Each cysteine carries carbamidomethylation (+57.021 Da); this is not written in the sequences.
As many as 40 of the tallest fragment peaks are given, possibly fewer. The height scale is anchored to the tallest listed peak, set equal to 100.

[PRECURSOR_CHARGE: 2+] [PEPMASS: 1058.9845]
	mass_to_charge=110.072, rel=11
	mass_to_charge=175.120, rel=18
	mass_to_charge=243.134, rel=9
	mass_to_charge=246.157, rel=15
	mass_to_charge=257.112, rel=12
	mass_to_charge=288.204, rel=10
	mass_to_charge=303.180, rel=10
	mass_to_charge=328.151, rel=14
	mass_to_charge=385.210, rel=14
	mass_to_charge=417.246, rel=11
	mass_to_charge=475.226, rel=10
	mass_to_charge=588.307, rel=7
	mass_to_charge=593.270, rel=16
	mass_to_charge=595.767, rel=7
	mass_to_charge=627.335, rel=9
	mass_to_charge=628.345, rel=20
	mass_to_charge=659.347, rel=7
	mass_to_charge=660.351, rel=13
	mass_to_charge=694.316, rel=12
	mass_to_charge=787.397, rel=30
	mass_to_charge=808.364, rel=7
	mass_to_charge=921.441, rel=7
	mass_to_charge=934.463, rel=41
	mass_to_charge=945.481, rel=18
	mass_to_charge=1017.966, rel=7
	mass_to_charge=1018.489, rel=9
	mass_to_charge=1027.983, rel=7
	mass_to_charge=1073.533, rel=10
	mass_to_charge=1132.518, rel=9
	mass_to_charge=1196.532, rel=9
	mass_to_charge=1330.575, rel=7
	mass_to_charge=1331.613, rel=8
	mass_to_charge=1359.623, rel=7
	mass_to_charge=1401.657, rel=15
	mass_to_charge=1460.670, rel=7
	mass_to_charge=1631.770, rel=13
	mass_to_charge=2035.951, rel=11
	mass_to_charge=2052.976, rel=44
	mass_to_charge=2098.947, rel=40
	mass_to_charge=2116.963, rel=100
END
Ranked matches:
#1 (fo)-EVAAGHTNIM(ox)DFPSADEIR | 0.90
Monoisotopic mass: 2115.9531 Da; Precursor mass error: +0.6 ppm; Source protein: Kinesin-like protein (Tb10.61.1750, Q388B7); Species: Trypanosoma brucei
Assigned peaks:
- y1, 175.12
- y2, 288.20
- y3, 417.25
- y7, 787.40
- y8, 934.46
- y10, 1196.53
- b2, 257.11
- b3, 328.15
- b6, 593.27
- b7, 694.32
- b8, 808.36
- b9, 921.44
- b12, 1330.58
- prec, 2116.96
- imm. H, 110.07

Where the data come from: Sample: Trypanosoma brucei. Digested with trypsin. Instrument of acquisition: Q Exactive. The software merged each recognised isotope cluster into one peak at charge 1.